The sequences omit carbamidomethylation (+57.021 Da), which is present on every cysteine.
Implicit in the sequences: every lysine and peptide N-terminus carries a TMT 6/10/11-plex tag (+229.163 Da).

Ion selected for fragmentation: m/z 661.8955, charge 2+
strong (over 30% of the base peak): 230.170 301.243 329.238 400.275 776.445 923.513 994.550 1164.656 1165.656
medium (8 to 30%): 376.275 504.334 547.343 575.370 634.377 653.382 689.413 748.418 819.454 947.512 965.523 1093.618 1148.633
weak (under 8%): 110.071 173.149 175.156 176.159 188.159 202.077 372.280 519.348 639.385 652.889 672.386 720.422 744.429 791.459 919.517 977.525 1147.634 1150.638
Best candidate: VAFSNAQK
How sure: high, 99%
Also possible: n/a
Theoretical neutral mass: 1321.7760 Da; Error: +0.4 ppm; Bond coverage: 7 of 7; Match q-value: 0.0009; Measured neutral mass: 1321.776 Da; Order taken from the database: none
Identified fragments: 230.170 whole tag | 301.243 a1 | 329.238 b1 | 372.280 a2 | 376.275 y1 | 400.275 b2 | 504.334 y2 | 519.348 a3 | 547.343 b3 | 575.370 y3 | 634.377 b4 | 652.889 p-H2O++ | 653.382 p-NH3++ | 672.386 y4-NH3 | 689.413 y4 | 720.422 a5 | 748.418 b5 | 776.445 y5 | 791.459 a6 | 819.454 b6 | 919.517 a7 | 923.513 y6 | 947.512 b7 | 977.525 y7-NH3 | 994.550 y7

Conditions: The material is from Chryseobacterium sp. P567. Experimental condition: strain: WX1; material: cells; time: 24 h; medium: doxycycline degradation medium. The proteins had been digested by trypsin. Data were collected with HCD fragmentation on Orbitrap Exploris 480.